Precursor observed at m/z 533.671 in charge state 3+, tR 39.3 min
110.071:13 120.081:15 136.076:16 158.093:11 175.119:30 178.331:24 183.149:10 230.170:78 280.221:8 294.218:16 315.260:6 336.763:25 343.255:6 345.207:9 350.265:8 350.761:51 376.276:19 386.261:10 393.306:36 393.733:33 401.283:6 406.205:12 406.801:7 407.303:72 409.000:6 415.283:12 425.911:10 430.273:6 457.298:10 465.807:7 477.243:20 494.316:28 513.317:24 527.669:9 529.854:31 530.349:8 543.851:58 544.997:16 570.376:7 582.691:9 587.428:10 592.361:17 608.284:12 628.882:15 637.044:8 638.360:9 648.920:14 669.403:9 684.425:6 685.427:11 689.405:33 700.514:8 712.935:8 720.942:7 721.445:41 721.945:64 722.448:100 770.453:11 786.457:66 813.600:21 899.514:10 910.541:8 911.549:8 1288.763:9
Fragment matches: y1 +R (175.119), y9++ (628.882), b1 +(tmt)-L (343.255), b2 +K(tmt) (700.514), b2++ (350.761), b3 +L (813.600), b3++ (407.303), y1-NH3 (158.093), a1 (315.260), precursor-H2O+++ (527.669), intact tag (230.170)
Interpretation: (tmt)-LK(tmt)LQVTPEGR, 90%
Theoretical neutral mass: 1597.9921 Da
Explained intensity: 24%
Bonds covered: 4 of 9
Protein match: 1-phosphatidylinositol 4,5-bisphosphate phosphodiesterase beta-1 (PLCB1, Q9NQ66)
Position in protein: 159-168
Organism: Homo sapiens
Precursor neutral mass: 1597.991 Da
Stretches of unproven order: Q4-G9

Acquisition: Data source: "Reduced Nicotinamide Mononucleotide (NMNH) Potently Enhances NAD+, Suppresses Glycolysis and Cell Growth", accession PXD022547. The biological source of the sample is Homo sapiens. The sample: material: cultured cells. The peptides come from proteins digested with trypsin. Mass spectrometer Orbitrap Fusion Lumos, fragmentation HCD.